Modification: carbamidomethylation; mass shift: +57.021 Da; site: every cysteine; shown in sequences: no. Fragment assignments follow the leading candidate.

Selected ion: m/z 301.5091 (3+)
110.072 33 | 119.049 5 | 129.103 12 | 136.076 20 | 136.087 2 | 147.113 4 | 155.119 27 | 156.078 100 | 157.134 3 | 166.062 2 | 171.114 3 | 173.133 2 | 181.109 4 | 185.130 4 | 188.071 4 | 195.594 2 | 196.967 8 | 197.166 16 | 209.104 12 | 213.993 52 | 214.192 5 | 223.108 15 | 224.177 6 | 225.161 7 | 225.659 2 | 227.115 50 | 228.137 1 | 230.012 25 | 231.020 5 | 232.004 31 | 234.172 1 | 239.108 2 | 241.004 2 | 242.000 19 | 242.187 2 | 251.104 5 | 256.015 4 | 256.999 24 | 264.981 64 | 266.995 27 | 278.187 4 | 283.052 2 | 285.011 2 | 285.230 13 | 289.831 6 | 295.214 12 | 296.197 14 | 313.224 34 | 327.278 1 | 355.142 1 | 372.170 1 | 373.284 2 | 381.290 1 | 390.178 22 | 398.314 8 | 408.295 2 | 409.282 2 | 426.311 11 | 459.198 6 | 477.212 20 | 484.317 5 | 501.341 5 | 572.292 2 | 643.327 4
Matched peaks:
| m/z | ion |
|---|---|
| 110.072 | immonium H |
| 136.076 | immonium Y |
| 156.078 | y1 |
| 157.134 | internal-IA-CO |
| 185.130 | internal-IA |
| 195.594 | y3++ |
| 209.104 | y2-H2O |
| 214.192 | a2 |
| 223.108 | internal-SY-CO |
| 224.177 | b2-H2O |
| 225.161 | b2-NH3 |
| 227.115 | y2 |
| 239.108 | y4++ |
| 242.187 | b2 |
| 251.104 | internal-SY |
| 285.230 | a3 |
| 295.214 | b3-H2O |
| 296.197 | b3-NH3 |
| 313.224 | b3 |
| 372.170 | y3-H2O |
| 390.178 | y3 |
| 398.314 | a4 |
| 408.295 | b4-H2O |
| 409.282 | b4-NH3 |
| 426.311 | b4 |
| 459.198 | y4-H2O |
| 477.212 | y4 |
| 643.327 | y6-H2O |
Candidate sequences:
- KIALSYAH (99%)
Modifications: none; Theoretical neutral mass: 901.5022 Da; From protein: 1-phosphatidylinositol 3-phosphate 5-kinase (PIKFYVE, Q9Y2I7); Location: 215-222; Species: Homo sapiens; Measured neutral mass: 901.505 Da; Order not fixed by the main ion series: K1-I2

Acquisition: The sample was prepared from Homo sapiens. These are HCD spectra.